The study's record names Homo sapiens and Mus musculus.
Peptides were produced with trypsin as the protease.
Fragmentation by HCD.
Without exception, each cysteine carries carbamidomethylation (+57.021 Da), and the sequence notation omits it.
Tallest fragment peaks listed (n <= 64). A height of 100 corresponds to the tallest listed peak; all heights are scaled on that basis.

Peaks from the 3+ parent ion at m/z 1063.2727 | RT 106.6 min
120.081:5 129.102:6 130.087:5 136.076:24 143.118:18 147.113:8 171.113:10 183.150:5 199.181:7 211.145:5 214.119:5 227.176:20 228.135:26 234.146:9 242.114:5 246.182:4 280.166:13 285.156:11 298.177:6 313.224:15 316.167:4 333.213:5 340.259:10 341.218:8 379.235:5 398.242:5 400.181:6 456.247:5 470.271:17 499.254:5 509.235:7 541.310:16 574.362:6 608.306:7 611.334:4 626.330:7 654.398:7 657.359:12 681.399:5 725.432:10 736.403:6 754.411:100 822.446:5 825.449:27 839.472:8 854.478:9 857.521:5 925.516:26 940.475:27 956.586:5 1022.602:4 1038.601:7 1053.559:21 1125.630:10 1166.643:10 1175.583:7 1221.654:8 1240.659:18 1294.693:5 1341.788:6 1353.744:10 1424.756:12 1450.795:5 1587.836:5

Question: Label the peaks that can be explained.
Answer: {"F immonium": 120.081, "y1-H2O": 129.102, "y1-NH3": 130.087, "int LG-CO": 143.118, "y1": 147.113, "int LG": 171.113, "int PL-CO": 183.150, "a2": 199.181, "int PL": 211.145, "int VN": 214.119, "b2": 227.176, "int NL": 228.135, "y2": 246.182, "int PLS-H2O": 280.166, "int NLG": 285.156, "int PLS": 298.177, "b3": 340.259, "int VQL": 341.218, "int GVQL": 398.242, "int PPGQE": 509.235, "b5": 574.362, "int PPGQEV": 608.306, "y6": 657.359, "y7-H2O": 736.403, "y7": 754.411, "y8": 825.449, "b8": 857.521, "y9": 940.475, "b9": 956.586, "y10": 1053.559, "y11": 1166.643, "y12": 1294.693, "b13": 1341.788, "y14": 1450.795}

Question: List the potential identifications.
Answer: LLLFSPSVVNLGTPLSVGVQLLDAPPGQEVK, 99%